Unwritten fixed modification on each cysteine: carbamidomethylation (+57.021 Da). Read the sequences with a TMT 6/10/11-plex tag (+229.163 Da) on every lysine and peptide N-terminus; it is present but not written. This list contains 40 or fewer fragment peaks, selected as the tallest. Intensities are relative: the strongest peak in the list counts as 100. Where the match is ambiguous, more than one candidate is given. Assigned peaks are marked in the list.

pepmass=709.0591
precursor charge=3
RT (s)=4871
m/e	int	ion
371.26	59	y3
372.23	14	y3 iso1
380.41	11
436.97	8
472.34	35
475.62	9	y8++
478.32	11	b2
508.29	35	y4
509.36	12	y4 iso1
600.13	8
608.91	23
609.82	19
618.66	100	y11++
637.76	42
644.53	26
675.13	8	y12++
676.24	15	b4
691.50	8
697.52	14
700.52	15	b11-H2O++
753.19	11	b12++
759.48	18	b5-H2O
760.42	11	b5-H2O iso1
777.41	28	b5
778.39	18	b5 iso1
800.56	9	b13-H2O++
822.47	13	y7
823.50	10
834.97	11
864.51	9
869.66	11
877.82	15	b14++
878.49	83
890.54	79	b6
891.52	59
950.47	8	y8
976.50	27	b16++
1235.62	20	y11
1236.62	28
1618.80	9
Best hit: FTPTTLPTSQNSIHPVR
Probability correct: 99%
Close rivals: none close
Theoretical neutral mass: 2124.1530 Da
Precursor mass error: +1.1 ppm
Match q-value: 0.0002
Protein match: PHD finger protein 21A (PHF21A, Q96BD5)
Residues: 269-285
Taxon: Homo sapiens
Observed mass: 2124.155 Da

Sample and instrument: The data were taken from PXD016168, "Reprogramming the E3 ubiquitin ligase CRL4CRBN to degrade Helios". The sample was sourced from Homo sapiens. Sample details: run type: fraction series; strain: Jurkat; material: cells; health: T-cell acute lymphoblastic leukemia cell line; time: 4 hours; tmt channels: vehicle (DMSO) x3, ALV1 1 µM, ALV2 1 µM; fraction: 1. Protein cleavage by trypsin. Which instrument and fragmentation? Orbitrap Fusion Lumos and CID. Expect fragment mass errors of up to 0.5 m/z.